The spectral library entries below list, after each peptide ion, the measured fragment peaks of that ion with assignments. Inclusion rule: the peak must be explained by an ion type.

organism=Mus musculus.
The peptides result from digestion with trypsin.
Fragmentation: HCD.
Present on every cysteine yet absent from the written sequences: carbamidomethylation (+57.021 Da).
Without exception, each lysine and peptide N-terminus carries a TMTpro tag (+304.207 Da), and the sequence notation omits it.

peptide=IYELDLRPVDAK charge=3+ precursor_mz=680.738
253.166	7	y2-NH3²⁺
270.193	4	internal LR
305.214	5	cleaved tag
390.304	5	a1
418.299	16	b1
451.321	6	y1
522.359	22	y2
551.850	100	y7²⁺
604.355	7	b7²⁺
637.385	6	y3
710.406	11	b3
759.930	14	b10²⁺
760.431	17	b10²⁺ iso1
811.959	6	y11²⁺
812.460	7	y11²⁺ iso1
823.491	4	b4
833.507	19	y5
938.517	71	b5
How sure: 0.99

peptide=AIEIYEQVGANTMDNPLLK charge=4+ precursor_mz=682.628
136.076	74	imm. Y
183.150	9	internal PL-CO
211.145	5	internal PL
216.099	5	internal NT
240.099	12	internal EQ-H2O
258.109	7	internal EQ
265.119	4	internal YE-CO
293.114	19	internal YE
305.215	3	cleaved tag
344.158	4	internal GANT
376.253	7	b1
387.775	7	y4²⁺
421.173	7	internal YEQ
451.321	71	y1
462.167	3	internal NTMD
489.337	9	b2
564.405	70	y2
618.379	55	b3
677.491	13	y3
703.470	4	a4
731.463	100	b4
774.543	49	y4
888.587	7	y5
894.528	35	b5
1003.614	8	y6
1023.572	22	b6
1134.655	3	y7
1151.631	13	b7
1250.701	6	b8
How sure: 0.99

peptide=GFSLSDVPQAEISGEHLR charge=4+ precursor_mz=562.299
120.081	9	imm. F
175.119	11	y1
198.124	12	internal PQ-CO
203.066	7	internal SD
226.119	52	internal PQ
297.156	16	internal PQA
362.236	10	b1
412.883	26	y11³⁺
425.262	9	y3
426.199	16	internal PQAE
509.306	25	b2
578.327	44	b3-H2O
596.338	79	b3
611.327	17	y5
618.820	100	y11²⁺
659.348	10	y12-H2O²⁺
668.355	7	y12²⁺
698.358	50	y6
709.422	25	b4
811.443	29	y7
893.470	8	b6-H2O
911.481	81	b6
940.485	26	y8
1010.551	10	b7
1011.522	67	y9
1122.557	6	y10-NH3
1139.581	12	y10
1236.635	14	y11
How sure: 0.99

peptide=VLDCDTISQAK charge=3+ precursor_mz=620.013
199.071	8	internal DT-H2O
216.098	21	internal SQ
217.082	5	internal DT
276.065	10	internal DC
305.214	7	cleaved tag
360.714	5	y4-NH3²⁺
404.283	38	b1
451.320	83	y1
517.368	31	b2
522.358	100	y2
604.812	6	y8-H2O²⁺
632.395	55	b3
650.416	25	y3
719.439	6	y4-H2O
720.422	9	y4-NH3
737.448	92	y4
792.425	19	b4
850.532	7	y5
907.452	57	b5
980.504	5	a6
990.489	68	b6-H2O
1008.500	77	b6
1093.589	5	a7
1103.574	7	b7-H2O
1121.583	16	b7
1190.605	7	b8-H2O
1208.616	6	b8
How sure: 0.99